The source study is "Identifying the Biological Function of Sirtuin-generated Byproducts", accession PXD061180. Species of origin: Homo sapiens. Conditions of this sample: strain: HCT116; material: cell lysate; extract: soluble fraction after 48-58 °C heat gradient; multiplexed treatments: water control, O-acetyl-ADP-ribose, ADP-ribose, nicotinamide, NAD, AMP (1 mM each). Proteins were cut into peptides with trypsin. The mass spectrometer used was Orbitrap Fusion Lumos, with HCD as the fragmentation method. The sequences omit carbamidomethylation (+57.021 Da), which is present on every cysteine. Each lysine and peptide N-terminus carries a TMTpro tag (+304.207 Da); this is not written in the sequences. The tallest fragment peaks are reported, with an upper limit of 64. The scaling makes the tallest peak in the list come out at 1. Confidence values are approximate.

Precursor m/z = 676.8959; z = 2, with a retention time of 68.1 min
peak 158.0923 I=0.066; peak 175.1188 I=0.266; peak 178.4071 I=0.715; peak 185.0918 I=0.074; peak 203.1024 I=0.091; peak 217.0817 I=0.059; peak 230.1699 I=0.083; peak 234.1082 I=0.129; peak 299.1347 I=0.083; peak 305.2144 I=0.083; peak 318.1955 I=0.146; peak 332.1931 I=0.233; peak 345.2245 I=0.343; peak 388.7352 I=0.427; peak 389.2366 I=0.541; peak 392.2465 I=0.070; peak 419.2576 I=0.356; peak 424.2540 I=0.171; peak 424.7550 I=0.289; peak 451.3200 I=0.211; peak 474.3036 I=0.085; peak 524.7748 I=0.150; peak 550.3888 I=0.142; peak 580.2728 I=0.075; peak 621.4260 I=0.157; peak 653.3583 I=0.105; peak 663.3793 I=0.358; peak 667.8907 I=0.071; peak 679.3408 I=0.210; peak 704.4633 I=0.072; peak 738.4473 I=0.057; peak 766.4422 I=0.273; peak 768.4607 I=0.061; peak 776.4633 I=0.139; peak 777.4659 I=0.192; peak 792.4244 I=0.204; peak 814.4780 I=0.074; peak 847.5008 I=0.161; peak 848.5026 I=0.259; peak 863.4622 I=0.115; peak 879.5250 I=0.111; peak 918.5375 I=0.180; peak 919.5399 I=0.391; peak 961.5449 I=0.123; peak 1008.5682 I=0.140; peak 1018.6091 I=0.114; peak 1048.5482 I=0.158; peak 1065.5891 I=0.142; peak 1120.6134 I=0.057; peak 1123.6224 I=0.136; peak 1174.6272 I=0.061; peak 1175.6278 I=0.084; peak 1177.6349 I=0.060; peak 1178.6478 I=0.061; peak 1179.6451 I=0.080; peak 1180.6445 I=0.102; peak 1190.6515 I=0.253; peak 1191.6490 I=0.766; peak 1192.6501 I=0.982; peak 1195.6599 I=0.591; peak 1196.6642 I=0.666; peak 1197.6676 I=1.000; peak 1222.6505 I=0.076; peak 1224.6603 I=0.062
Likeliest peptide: SFGGLLEGIR [fairly high]
Modifications: only the fixed ones
Molecular formula: C55[13C]7H102N14[15N]2O17
Mass error: -0.9 ppm
Explained intensity: 14%
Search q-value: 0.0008
Taxon: Homo sapiens
Measured neutral mass: 1351.777 Da
Termini: one end was not made by the enzyme
Order not fixed by the main ion series: none
Peak assignments: 175.12 = y1, 345.22 = y3, 814.48 = y8, 961.54 = y9, 392.25 = b1, 653.36 = b4, 766.44 = b5, 879.53 = b6, 1008.57 = b7, 1065.59 = b8, 158.09 = y1-NH3, 738.45 = a5, 667.89 = prec-H2O^2, 305.21 = whole tag